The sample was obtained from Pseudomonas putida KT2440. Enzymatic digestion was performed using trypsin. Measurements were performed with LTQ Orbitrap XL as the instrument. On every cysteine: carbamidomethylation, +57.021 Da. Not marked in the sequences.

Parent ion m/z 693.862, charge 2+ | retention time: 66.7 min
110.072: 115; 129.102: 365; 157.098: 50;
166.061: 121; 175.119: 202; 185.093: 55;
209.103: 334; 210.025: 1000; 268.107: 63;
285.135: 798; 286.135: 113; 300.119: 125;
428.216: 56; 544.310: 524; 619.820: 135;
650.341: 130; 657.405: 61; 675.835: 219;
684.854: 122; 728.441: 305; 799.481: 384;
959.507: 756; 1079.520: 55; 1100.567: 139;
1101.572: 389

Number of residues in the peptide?
The peptide has 14 residues.

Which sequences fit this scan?
1) SPDKCAALVAAGAR [99%]

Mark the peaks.
157.10 is a2, 175.12 is y1, 185.09 is b2, 300.12 is b3, 428.22 is b4, 544.31 is y6, 650.34 is y13^2+, 657.41 is y7, 684.85 is prec-H2O^2+, 728.44 is y8, 799.48 is y9, 959.51 is y10

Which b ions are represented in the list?
b2, b3 and b4.

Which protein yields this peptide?
3-hydroxyisobutyrate dehydrogenase family protein (PP_1143, Q88NR2), residues 37 to 50.

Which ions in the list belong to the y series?
y1, y6, y7, y8, y9, y10 and y13.